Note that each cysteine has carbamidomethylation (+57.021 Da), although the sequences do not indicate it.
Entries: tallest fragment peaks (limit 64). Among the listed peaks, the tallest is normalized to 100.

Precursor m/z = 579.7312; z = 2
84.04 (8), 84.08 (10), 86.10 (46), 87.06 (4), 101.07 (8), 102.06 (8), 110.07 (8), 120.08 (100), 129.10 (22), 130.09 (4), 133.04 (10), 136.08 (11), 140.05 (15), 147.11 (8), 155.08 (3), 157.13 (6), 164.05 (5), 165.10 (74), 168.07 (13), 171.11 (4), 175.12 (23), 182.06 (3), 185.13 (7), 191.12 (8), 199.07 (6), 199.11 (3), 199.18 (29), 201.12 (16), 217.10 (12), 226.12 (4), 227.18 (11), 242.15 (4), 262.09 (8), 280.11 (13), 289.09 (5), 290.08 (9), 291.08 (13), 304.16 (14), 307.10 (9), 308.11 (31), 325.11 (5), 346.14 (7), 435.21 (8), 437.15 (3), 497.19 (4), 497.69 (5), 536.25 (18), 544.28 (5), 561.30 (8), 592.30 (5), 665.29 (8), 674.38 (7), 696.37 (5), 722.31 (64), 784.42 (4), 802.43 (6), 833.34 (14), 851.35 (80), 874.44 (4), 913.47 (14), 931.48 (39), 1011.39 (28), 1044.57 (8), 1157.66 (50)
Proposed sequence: FCEGETMER
Match confidence: 0.99
PTMs: only the fixed ones; Formula: C46H71N13O18S2; Monoisotopic mass: 1157.4481 Da; Explained intensity: 44%; Bond coverage: 7 of 8; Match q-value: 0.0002; Protein's organism: Nematostella vectensis; Measured neutral mass: 1157.448 Da
Assignments: Imm-E-18 (84.04); Imm-E (102.06); Imm-F (120.08); Imm-C(cam) (133.04); y1 (175.12); internal CE-28 (262.09); a2 (280.11); internal CE (290.08); y2 (304.16); b2 (308.11); b3 (437.15); y8-18(2+) (497.19); y8-18(2+) M+1 (497.69); y4 (536.25); y5 (665.29); y6 (722.31); y7 (851.35); y8 (1011.39)

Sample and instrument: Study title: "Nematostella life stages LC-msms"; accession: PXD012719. The sample was prepared from Nematostella vectensis. Digest: trypsin. MS/MS acquired on Q Exactive. Peaks come from MaxQuant's processed lists, in which most multiply charged fragments are given as 1+.